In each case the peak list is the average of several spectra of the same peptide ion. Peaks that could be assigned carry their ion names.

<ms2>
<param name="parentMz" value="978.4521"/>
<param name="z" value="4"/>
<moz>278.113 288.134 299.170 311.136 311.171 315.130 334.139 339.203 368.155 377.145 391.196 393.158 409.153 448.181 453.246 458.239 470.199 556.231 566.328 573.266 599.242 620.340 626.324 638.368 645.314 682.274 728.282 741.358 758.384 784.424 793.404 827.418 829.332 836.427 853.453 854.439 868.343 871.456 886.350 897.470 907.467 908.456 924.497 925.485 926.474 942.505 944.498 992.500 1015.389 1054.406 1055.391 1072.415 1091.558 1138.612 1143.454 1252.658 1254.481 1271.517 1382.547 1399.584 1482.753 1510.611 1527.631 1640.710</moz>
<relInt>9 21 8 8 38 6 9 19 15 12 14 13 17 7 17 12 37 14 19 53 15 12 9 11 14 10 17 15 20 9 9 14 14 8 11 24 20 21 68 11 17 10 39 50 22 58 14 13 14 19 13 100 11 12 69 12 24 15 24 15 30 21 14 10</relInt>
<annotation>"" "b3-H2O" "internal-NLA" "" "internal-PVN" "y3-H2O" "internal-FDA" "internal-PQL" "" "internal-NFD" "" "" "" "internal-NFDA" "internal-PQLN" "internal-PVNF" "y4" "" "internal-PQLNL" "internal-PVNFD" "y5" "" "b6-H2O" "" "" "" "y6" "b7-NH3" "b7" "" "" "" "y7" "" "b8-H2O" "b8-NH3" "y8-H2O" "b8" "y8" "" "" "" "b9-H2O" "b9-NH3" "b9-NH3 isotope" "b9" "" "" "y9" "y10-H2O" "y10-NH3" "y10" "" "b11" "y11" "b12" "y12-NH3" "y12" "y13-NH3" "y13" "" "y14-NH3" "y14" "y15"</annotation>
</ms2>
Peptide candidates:
1) GTFPQLNLAPVNFDALFM[+15.9949]N[+0.9840]YLQQQAGEGTEEHQDA, 95%
Modified residues: oxidation on M18 and deamidation on N19
Molecular formula: C172H252N44O59S
Theoretical neutral mass: 3909.7792 Da
Matched intensity: 78%
Backbone bonds with an ion: 17 of 34
Protein: Protein-export protein SecB (secB, P0AG86)
Location: 121-155
Species: Escherichia coli

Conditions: Species: Escherichia coli. Tandem mass spectra were obtained by HCD.